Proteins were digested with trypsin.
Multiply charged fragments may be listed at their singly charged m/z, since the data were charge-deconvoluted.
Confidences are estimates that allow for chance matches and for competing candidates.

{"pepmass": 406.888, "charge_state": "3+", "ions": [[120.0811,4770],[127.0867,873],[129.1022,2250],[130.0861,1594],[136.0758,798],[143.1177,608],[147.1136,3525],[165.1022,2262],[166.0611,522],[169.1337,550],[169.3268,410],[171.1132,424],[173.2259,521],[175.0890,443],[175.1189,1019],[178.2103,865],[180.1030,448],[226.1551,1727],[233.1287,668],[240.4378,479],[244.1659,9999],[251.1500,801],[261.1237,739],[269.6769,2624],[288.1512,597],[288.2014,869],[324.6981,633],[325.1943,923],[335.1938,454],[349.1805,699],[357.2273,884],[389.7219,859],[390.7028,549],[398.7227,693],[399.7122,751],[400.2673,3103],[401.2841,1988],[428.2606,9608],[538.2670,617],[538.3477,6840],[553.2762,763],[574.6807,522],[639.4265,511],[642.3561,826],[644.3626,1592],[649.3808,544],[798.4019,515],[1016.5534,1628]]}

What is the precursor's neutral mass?
1217.642 Da, calculated as (m/z − 1.00728) × 3.

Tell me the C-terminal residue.
K, lysine.

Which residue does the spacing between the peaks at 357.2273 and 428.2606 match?
Gap of 71.0333 observed, consistent with residue mass 71.0371 for alanine (A).

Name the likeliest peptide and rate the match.
1. RLSAM[Oxidation]GETLPK | confident

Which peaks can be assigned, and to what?
b2-NH3^2: 127.0867
y1-H2O: 129.1022
y1-NH3: 130.0861
y1: 147.1136
y2-H2O: 226.1551
y2: 244.1659
b5^2: 288.1512
b3: 357.2273
a4: 400.2673
b4: 428.2606
y6: 644.3626

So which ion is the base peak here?
At m/z 244.1659 the ion is y2, which denotes the last 2 residues (PK), charge 1+.

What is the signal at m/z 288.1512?
That's b5^2 at m/z 288.1512, in other words the first 5 residues (RLSAM), charge 2+.

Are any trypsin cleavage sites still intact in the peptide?
The missed-cleavage count is 1, with no cut after R1.

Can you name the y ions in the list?
y1, y2 and y6.